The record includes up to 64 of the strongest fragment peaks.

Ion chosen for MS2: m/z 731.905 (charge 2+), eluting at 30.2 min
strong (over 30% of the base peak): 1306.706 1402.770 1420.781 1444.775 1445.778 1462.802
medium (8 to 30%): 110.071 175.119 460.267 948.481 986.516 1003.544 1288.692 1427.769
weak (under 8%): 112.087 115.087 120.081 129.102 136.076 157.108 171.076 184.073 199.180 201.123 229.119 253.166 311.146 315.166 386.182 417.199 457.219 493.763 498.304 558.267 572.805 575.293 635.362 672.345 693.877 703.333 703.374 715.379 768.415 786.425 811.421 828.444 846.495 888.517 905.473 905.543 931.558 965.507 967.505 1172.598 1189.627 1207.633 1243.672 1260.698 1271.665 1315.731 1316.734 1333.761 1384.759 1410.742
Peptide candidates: {"EVLRHPRDWVR": "very high"}
PTMs: none | Molecular formula: C65H103N23O16 | Bond coverage: 8 of 10 | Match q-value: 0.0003 | Protein: Oxygen-dependent coproporphyrinogen-III oxidase, mitochondrial (CPOX, P36551) | Organism: Homo sapiens
Labelled peaks: 110.071 is imm H; 112.087 is imm R-NH3; 157.108 is y1-H2O; 175.119 is y1; 201.123 is a2; 229.119 is b2; 460.267 is y3; 493.763 is b8-NH3++; 498.304 is b4; 558.267 is y4-NH3; 575.293 is y4; 635.362 is b5; 811.421 is y6-NH3; 828.444 is y6; 888.517 is b7; 948.481 is y7-NH3; 965.507 is y7; 986.516 is b8-NH3; 1003.544 is b8; 1172.598 is b9-NH3; 1189.627 is b9; 1260.698 is a10; 1271.665 is b10-NH3; 1288.692 is b10; 1316.734 is y10-NH3; 1333.761 is y10; 1462.802 is precursor

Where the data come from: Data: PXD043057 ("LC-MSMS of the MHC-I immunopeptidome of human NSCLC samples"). organism=Homo sapiens. No protease step here; the peptides were measured undigested. Instrument of acquisition: orbitrap.